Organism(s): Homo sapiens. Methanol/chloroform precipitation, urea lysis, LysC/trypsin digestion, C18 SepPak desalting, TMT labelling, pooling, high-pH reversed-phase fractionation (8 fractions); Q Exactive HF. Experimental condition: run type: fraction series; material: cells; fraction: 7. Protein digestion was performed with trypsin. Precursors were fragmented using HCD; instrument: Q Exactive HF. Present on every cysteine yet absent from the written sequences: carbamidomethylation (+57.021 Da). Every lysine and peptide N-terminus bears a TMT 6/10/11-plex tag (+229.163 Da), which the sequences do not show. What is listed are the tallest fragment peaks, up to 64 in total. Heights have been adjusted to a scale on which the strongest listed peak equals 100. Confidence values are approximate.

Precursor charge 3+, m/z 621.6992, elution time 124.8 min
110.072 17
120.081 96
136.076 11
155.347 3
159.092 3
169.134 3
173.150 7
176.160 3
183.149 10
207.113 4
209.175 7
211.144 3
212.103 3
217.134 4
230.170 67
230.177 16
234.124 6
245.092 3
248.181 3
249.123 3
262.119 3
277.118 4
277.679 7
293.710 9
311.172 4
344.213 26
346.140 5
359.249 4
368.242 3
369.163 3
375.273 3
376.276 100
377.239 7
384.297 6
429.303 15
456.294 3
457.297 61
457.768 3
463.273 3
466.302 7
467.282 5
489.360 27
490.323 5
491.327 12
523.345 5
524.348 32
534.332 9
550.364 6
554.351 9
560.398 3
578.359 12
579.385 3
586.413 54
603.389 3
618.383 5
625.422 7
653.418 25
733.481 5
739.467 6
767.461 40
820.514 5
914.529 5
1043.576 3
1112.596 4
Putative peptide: NLPVNFESFPLK - 99%
Molecular formula: C83[13C]8H141N17[15N]2O22 | Theoretical neutral mass: 1862.0708 Da | Error: +2.7 ppm | Explained intensity: 72% | Organism: Homo sapiens | Order not fixed by the main ion series: none
What each peak is:
mz,ion
376.276,y1
120.081,imm. F
230.170,cleaved tag
457.297,b2
586.413,y3
767.461,b5
489.360,y2
344.213,b1
653.418,b4
429.303,a2
183.149,int. LP-CO
554.351,b3
293.710,y3^2
625.422,a4
739.467,a5
234.124,int. NF-CO
820.514,y5
914.529,b6
733.481,y4
1112.596,b8-H2O
311.172,int. PVN
359.249,y1-NH3
277.118,int. FE
211.144,int. LP
262.119,int. NF
249.123,int. FE-CO
1043.576,b7